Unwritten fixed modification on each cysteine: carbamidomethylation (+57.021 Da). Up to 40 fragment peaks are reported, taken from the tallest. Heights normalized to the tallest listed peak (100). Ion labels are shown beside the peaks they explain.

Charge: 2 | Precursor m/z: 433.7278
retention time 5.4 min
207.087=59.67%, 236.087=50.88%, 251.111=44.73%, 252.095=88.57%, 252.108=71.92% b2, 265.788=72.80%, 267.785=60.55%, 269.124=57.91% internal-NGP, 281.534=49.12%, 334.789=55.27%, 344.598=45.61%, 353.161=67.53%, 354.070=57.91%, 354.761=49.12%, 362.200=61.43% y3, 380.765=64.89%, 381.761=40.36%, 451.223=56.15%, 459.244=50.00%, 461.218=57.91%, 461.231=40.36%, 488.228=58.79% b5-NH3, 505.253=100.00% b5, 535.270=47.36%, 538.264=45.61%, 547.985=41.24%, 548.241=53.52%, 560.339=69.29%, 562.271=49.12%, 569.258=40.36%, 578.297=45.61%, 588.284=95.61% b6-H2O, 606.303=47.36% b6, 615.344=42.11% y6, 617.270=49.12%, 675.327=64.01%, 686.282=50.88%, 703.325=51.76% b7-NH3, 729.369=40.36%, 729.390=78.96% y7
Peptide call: HNGPVTNK
Confidence: 98%
Modifications: none
Precursor mass error: +0.5 ppm
Share of listed intensity explained: 29%
Backbone bonds with an ion: 4 of 7
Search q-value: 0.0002
Neutral mass: 865.441 Da

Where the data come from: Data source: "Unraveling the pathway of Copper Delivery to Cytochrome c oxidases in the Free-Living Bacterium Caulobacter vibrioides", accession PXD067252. The analysed material came from Caulobacter vibrioides NA1000. Experimental condition: strain: NA1000; material: whole cells. Protein digestion was performed with trypsin. The data come from timsTOF Pro.